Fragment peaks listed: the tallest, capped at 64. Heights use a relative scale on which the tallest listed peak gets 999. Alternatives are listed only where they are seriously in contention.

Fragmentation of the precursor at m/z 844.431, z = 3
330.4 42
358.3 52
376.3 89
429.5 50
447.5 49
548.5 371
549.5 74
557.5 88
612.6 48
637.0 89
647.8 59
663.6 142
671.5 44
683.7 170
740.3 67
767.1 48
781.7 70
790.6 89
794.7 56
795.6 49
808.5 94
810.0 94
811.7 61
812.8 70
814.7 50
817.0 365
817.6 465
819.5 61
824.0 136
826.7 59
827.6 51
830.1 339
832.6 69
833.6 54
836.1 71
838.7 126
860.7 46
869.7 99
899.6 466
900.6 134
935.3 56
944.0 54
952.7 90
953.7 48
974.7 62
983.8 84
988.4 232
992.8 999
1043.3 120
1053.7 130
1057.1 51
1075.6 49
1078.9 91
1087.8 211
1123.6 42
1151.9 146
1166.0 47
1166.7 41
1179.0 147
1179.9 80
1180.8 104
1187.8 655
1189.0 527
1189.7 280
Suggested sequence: unknown

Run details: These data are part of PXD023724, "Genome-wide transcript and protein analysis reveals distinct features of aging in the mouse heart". Biological source: Mus musculus. Proteolysis was carried out with trypsin. Instrument and fragmentation method: Orbitrap Fusion, CID. Low-resolution MS/MS; allow 0.5 m/z on fragment masses.